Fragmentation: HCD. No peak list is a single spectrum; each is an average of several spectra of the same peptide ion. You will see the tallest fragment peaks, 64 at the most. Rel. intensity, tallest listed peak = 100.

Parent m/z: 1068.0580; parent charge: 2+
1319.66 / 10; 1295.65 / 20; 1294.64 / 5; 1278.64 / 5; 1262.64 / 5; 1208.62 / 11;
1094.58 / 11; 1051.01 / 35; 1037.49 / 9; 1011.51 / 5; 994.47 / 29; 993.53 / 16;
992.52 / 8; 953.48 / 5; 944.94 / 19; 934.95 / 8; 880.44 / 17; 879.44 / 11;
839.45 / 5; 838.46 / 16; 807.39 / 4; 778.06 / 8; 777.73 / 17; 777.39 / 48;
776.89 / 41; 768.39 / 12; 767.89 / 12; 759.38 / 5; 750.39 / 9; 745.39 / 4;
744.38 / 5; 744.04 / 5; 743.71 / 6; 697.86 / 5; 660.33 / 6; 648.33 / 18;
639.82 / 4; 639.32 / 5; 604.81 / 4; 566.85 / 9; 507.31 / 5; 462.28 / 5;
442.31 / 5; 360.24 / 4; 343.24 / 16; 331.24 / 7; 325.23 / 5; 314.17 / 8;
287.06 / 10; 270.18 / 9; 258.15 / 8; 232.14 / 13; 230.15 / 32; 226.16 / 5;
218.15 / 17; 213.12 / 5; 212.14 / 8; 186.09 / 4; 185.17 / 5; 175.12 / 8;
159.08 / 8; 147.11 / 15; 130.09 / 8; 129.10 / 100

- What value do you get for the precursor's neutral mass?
  Mass (neutral) 2134.101 Da, computed as (m/z − 1.00728) × 2.

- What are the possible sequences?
  TKIVC(+57.02)TIGPKTESEEMLAK
Confidence in the match: confident

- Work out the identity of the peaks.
  y1-H2O+ (129.10); b2+ (230.15); y2+ (218.15); b3+ (343.24); y1+ (147.11); y12+ (1319.66); y9+ (1037.49); b2-H2O+ (212.14); y1-NH3+ (130.09); y3+ (331.24); y12++ (660.33); y4+ (462.28); b2-NH3+ (213.12); y11+ (1262.64); b3-H2O+ (325.23); b4+ (442.31); y7+ (807.39)

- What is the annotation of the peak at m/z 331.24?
  Ion: y3+. m/z: 331.24. Corresponds to the last 3 residues (LAK), charge 1+.